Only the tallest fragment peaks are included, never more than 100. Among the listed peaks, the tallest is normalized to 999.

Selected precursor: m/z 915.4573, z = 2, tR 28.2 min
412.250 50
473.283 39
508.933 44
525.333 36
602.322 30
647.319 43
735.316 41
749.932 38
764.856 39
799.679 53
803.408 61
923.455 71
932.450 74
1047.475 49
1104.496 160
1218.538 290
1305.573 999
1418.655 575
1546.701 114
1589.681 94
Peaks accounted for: 473.283 -> y4; 602.322 -> y5 +E; 803.408 -> y7 +SN; 932.450 -> y8 +E; 1047.475 -> y9 +D; 1104.496 -> y10 +G; 1218.538 -> y11 +N; 1305.573 -> y12 +S; 1418.655 -> y13 +I; 1546.701 -> y14 +Q; 412.250 -> b4; 525.333 -> b5 +I; 764.856 -> y14-H2O^2+
Sequences that fit:
1. GLLQISNGDESNENIAR (0.99)
Molecular formula: C74H124N24O30; Matched intensity: 87%; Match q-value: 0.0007; Measured neutral mass: 1828.900 Da; Residues the ladder does not order: G1-L3, S11-N12, N14-R17

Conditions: Sample species: Arabidopsis thaliana. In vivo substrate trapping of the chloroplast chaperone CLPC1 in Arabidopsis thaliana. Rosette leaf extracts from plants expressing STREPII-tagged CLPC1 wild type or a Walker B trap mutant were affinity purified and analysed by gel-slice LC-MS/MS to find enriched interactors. Conditions of this sample: material: rosette leaf, StrepTactin affinity eluate. Protein cleavage by trypsin. MS/MS acquired on Q Exactive.